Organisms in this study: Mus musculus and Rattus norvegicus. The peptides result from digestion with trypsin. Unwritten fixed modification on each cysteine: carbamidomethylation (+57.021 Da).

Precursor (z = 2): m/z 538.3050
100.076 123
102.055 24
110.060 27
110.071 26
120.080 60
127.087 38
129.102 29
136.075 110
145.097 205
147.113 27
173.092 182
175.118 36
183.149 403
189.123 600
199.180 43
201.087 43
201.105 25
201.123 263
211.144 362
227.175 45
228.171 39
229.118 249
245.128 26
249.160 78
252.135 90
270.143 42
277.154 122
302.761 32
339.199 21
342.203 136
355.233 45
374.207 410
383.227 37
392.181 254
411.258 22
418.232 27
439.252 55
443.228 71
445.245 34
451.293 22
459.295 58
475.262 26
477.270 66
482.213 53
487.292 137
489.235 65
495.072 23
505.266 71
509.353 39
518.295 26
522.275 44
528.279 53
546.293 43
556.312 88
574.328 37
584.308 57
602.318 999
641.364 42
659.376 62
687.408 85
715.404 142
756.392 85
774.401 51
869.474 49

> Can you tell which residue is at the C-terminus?
Glycine, i.e. G.

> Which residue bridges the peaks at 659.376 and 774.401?
Here the gap is 115.025, a match for aspartate (D) with its residue mass of 115.027.

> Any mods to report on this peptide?
No, there is none to report.

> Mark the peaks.
  189.12 y_2
  173.09 b_2
  270.14 b_3
  383.23 b_4
  546.29 b_5
  659.38 b_6
  774.40 b_7
  252.14 b_3-H2O
  528.28 b_5-H2O
  641.36 b_6-H2O
  756.39 b_7-H2O
  869.47 b_8-H2O
  145.10 a_2
  355.23 a_4
  518.30 a_5
  342.20 LDI internal
  374.21 PIY internal
  392.18 YLD internal
  487.29 PIYL internal
  505.27 IYLD internal
  602.32 PIYLD internal
  715.40 PIYLDI internal
  136.08 immonium Y

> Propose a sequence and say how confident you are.
ATPIYLDILG, 99%

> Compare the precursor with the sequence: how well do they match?
By calculation the m/z is 538.3053, which means an error of -0.6 ppm.

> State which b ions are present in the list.
b2, b3, b4, b5, b6 and b7.

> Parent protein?
NT-3 growth factor receptor (Ntrk3, Q6VNS1, Mus musculus), residues 816 to 825 (shared; other genes: 1).